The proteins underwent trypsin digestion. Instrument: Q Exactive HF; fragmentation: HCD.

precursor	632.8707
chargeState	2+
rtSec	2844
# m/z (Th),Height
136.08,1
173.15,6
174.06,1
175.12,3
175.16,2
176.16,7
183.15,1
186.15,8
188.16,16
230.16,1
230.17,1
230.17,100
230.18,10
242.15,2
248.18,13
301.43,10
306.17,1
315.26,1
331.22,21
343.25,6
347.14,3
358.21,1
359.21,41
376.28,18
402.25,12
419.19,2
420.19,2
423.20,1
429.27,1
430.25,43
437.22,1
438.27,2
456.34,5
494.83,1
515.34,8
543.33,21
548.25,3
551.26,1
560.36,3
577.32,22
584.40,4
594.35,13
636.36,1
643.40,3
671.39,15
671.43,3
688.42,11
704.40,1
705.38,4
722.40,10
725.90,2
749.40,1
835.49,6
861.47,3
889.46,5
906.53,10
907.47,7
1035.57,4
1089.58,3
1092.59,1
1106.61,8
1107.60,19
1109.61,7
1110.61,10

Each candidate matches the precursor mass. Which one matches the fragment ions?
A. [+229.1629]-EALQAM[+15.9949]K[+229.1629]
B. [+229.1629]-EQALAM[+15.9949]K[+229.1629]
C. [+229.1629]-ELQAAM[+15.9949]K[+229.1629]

A, peptide [+229.1629]-EALQAM[+15.9949]K[+229.1629].

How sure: near certain
Explained peaks:
  230.17 whole tag
  430.25 b2
  359.21 b1
  577.32 y3-NH3
  543.33 b3
  331.22 a1
  376.28 y1
  671.39 b4
  594.35 y3
  402.25 a2
  722.40 y4
  906.53 y6
  515.34 a3
  835.49 y5
  889.46 b6
  705.38 y4-NH3
  861.47 a6
  347.14 QAM[+15.9949] internal
  643.40 a4
  242.15 LQ internal
  704.40 y4-H2O